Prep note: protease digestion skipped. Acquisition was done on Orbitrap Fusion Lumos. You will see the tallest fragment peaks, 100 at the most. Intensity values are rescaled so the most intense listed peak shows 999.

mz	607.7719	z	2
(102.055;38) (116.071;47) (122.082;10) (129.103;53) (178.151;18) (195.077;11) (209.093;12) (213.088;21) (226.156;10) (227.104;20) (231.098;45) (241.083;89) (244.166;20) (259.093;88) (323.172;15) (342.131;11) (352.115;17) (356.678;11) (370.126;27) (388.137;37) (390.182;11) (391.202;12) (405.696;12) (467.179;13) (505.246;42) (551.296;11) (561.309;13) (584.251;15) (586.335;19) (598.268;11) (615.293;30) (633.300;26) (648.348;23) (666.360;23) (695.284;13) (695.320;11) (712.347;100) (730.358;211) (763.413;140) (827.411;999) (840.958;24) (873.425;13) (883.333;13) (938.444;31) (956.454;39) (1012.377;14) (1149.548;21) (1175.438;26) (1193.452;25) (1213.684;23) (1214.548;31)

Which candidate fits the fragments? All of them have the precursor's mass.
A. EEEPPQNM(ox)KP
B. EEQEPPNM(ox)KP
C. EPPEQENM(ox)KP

A, i.e. EEEPPQNM(ox)KP. Compare the matched b and y ions: 10 for A, 6 for B and 5 for C.

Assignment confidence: near certain, 99%
Interpreted peaks: 102.055 is a1; 116.071 is y1; 209.093 is int. EP-H2O; 226.156 is y2-H2O; 227.104 is int. EP; 231.098 is a2; 241.083 is b2-H2O; 244.166 is y2; 259.093 is b2; 323.172 is int. PPQ; 370.126 is b3-H2O; 388.137 is b3; 390.182 is int. NM(ox)K; 391.202 is y3; 405.696 is y7-NH3^2; 467.179 is b4-H2O; 505.246 is y4; 584.251 is int. PPQNM(ox); 615.293 is int. PQNM(ox)K; 633.300 is y5; 666.360 is y6-CH4SO; 712.347 is int. PPQNM(ox)K; 730.358 is y6; 763.413 is y7-CH4SO; 827.411 is y7; 938.444 is y8-H2O; 956.454 is y8; 1214.548 is precursor